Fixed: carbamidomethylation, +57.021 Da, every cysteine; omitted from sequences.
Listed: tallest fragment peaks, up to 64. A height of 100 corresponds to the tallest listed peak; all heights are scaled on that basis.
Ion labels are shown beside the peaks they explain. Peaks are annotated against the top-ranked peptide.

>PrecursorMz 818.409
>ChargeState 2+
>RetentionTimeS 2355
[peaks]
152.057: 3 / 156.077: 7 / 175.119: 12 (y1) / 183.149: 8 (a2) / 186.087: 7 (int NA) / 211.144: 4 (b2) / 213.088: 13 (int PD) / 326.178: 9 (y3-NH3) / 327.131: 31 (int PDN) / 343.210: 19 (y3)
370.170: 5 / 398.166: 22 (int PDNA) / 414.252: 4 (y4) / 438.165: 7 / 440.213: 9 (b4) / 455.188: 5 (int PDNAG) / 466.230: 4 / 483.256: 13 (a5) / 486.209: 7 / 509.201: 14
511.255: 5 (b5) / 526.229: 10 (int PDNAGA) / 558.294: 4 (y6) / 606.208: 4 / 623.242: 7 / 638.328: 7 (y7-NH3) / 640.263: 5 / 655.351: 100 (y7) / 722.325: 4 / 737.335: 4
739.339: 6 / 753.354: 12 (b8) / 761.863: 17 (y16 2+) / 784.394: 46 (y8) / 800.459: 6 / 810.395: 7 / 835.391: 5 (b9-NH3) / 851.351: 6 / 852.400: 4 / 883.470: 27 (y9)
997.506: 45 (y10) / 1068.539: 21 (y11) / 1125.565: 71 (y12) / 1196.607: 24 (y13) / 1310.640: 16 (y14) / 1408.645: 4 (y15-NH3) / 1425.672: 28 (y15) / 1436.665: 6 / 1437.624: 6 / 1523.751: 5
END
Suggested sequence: IPDNAGANVEPGSAPAR [almost certain]
Mods: none; Calculated mass: 1634.8012 Da; Explained intensity: 84%; Cleavages seen: 14 of 16; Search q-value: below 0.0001; Protein match: Sulfite:cytochrome c oxidoreductase subunit A (sorA, Q1LDM3); Residues: 273-289; Taxon: Cupriavidus metallidurans

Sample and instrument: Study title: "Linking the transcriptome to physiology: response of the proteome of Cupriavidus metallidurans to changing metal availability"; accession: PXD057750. The biological source of the sample is Cupriavidus metallidurans CH34. Recorded for this sample: medium: Tris-buffered mineral salt medium with sodium gluconate. enzyme=trypsin. Precursors were fragmented using HCD; instrument: Orbitrap Exploris 480.